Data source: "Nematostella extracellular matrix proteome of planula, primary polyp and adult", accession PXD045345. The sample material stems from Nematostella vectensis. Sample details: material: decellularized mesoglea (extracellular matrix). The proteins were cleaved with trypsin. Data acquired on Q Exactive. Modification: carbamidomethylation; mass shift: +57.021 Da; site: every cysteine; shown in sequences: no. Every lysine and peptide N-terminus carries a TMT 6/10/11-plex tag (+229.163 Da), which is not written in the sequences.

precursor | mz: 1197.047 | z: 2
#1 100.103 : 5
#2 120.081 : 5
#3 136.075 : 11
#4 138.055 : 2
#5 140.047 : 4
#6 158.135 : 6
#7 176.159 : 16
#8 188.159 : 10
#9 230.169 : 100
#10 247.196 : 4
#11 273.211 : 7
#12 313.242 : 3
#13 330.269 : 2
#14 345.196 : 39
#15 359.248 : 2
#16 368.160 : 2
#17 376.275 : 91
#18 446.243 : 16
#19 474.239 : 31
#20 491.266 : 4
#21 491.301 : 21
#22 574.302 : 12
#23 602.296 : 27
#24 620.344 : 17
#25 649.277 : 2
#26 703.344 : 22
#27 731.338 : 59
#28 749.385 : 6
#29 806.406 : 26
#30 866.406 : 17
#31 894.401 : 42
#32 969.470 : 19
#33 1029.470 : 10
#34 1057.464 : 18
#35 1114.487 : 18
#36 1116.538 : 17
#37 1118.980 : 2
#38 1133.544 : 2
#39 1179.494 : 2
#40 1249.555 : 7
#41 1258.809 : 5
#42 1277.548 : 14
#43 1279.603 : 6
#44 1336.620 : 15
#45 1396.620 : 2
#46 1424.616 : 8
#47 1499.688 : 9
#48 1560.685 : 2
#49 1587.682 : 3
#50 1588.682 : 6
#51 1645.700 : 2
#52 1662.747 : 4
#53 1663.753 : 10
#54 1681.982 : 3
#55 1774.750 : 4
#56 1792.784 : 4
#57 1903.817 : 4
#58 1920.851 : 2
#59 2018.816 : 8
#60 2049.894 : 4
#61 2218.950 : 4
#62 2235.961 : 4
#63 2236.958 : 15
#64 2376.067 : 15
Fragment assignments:
120.081 → imm F
136.075 → imm Y
230.169 → whole tag
345.196 → b1
359.248 → y1-NH3
368.160 → int. GYF
376.275 → y1
446.243 → a2
474.239 → b2
491.301 → y2
574.302 → a3
602.296 → b3
620.344 → y3
703.344 → a4
731.338 → b4
749.385 → y4
806.406 → y5
866.406 → a5
894.401 → b5
969.470 → y6
1029.470 → a6
1057.464 → b6
1114.487 → b7
1116.538 → y7
1249.555 → a8
1277.548 → b8
1279.603 → y8
1336.620 → y9
1396.620 → a9
1424.616 → b9
1499.688 → y10
1587.682 → b10
1662.747 → y11
1774.750 → y12-NH3
Rank 1: DEQEYYGYFYGEEDK
Estimated probability: 99%
Alternatives: nothing close
Modified residues: only the fixed ones | Molecular formula: C104[13C]8H151N19[15N]2O37 | Share of listed intensity explained: 82% | Bonds covered: 14 of 14 | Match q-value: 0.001 | Protein: Alpha actinin (NEMVEDRAFT_v1g206855, A7S4X0) | Organism: Nematostella vectensis | Neutral mass: 2392.079 Da | Peptide ends: one end was not made by the enzyme | Order taken from the database: none